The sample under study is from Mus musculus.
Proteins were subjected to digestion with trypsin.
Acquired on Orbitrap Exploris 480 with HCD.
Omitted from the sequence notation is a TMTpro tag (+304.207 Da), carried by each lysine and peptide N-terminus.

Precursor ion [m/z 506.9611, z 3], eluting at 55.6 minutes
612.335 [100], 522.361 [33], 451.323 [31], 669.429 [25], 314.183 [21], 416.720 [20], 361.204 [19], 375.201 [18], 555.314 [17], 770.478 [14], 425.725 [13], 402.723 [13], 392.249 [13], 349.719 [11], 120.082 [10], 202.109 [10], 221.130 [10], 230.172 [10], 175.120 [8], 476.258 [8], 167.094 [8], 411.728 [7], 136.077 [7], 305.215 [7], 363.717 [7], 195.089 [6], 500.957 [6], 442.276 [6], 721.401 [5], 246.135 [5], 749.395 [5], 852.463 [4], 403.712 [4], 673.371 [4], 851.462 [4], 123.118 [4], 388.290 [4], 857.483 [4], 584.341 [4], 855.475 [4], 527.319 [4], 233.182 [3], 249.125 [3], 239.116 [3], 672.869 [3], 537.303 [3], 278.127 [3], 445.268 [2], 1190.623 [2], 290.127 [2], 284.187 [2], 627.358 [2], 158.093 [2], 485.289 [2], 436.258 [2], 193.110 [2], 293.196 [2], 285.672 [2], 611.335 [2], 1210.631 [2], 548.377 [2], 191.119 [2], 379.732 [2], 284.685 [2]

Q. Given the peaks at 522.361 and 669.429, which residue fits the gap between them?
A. Gap of 147.068 observed, consistent with residue mass 147.068 for phenylalanine (F).

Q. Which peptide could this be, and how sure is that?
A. {"SYGHTFAK": "very high"}

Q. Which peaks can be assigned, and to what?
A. 612.335 [b3], 522.361 [y2], 451.323 [y1], 669.429 [y3], 416.720 [b5-H2O++], 375.201 [b4++], 555.314 [b2], 770.478 [y4], 425.725 [b5++], 392.249 [b1], 120.082 [imm. F], 221.130 [internal TF-CO], 167.094 [internal GH-CO], 136.077 [imm. Y], 305.215 [intact tag], 195.089 [internal GH], 500.957 [parent-H2O+++], 721.401 [a4], 749.395 [b4], 584.341 [a3], 527.319 [a2], 249.125 [internal TF], 239.116 [internal HT], 537.303 [b2-H2O], 445.268 [y5-H2O++]

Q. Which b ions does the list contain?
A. b1, b2, b3, b4 and b5.

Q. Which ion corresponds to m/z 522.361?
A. m/z 522.361, ion y2, the last 2 residues (AK), charge 1+.

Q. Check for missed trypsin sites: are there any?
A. No site was missed.